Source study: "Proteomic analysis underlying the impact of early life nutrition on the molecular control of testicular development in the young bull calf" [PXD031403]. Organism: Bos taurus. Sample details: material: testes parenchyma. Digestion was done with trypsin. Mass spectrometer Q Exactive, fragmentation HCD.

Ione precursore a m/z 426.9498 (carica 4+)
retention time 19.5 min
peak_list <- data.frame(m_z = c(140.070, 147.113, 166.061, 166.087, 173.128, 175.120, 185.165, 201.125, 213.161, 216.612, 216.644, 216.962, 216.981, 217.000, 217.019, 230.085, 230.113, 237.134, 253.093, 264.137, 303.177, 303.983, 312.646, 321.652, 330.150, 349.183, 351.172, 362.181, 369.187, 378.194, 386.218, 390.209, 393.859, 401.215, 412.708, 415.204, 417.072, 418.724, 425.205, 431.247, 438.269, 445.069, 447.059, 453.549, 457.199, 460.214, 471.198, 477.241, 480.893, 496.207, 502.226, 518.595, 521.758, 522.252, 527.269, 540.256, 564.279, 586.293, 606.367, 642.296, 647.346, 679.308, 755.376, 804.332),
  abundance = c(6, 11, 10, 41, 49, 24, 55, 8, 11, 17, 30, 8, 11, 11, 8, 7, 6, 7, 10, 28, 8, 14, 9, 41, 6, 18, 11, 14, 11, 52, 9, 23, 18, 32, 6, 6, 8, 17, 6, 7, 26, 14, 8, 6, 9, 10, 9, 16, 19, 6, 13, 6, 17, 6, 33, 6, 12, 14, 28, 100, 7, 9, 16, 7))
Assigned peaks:
- 175.120: y1 +R
- 401.215: y3 +PE
- 564.279: y4 +Y
- 351.172: y5++ +H
- 415.204: y6++ +Q
- 586.293: y9++ +REG
- 679.308: y11++ +GE
- 502.226: y12+++ +M[Oxidation]
- 201.125: b2 +SI
- 642.296: y10-NH3++
- 330.150: b3-H2O
- 755.376: b7-CH4SO
- 173.128: a2
Best hit: SIM[Oxidation]GEREGQHYPER 99%
Elemental formula: C70H109N23O25S
Calculated mass: 1703.7686 Da
Mass error: +0.9 ppm
From protein: Scaffold attachment factor B (SAFB, A0AAF6DM79)
Taxon: Bos taurus
Observed mass: 1703.770 Da